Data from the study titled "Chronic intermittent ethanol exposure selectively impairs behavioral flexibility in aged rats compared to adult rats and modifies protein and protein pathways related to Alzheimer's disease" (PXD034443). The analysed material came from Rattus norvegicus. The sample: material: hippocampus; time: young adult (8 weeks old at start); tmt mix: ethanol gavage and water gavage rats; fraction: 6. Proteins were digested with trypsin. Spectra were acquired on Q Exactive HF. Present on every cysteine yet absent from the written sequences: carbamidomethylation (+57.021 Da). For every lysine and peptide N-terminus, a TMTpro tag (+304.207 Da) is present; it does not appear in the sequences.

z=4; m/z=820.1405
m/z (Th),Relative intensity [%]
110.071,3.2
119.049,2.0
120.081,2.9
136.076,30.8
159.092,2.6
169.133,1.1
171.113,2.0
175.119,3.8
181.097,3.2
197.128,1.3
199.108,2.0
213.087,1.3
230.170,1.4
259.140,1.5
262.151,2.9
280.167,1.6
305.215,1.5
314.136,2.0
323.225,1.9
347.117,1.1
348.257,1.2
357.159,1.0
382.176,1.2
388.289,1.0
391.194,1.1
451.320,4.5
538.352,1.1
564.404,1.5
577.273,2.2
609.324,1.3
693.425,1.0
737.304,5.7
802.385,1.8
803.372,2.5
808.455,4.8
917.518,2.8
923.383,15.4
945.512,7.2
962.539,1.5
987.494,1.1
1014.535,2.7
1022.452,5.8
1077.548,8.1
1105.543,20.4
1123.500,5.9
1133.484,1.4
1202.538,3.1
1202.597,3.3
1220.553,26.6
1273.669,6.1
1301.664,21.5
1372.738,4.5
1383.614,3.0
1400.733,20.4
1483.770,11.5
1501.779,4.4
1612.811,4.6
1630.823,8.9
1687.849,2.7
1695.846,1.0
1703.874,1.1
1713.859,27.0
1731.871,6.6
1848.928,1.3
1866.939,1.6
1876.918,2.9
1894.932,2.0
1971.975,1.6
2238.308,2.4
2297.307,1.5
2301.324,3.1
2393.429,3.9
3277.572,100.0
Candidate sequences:
1. FLQDHCPVVTETYYPTVWCWESR | secure
Modifications: only the fixed ones
Molecular formula: C144[13C]7H214N34[15N]2O42S2
Source protein: Phospholipase ABHD3 (Abhd3, D4A3D4)
Location: 200-222
Species: Rattus norvegicus
Measured neutral mass: 3276.533 Da
Assigned peaks:
imm(H) 110.071
imm(F) 120.081
imm(Y) 136.076
imm(W) 159.092
PV-28 internal 169.133
PT-28 internal 171.113
y1 175.119
PT-18 internal 181.097
PV internal 197.128
PT internal 199.108
y2 262.151
cleaved tag 305.215
WC internal 347.117
CPV internal 357.159
y3 391.194
y4 577.273
b3 693.425
y5 737.304
b4 808.455
a5 917.518
y6 923.383
b5 945.512
y7 1022.452
a6 1077.548
b6 1105.543
y8 1123.500
y9-18 1202.538
b7 1202.597
y9 1220.553
a8 1273.669
b8 1301.664
a9 1372.738
y10 1383.614
b9 1400.733
b10-18 1483.770
b10 1501.779
b11-18 1612.811
b11 1630.823
a12 1703.874
b12-18 1713.859
b12 1731.871
a13 1866.939
b13-18 1876.918
b13 1894.932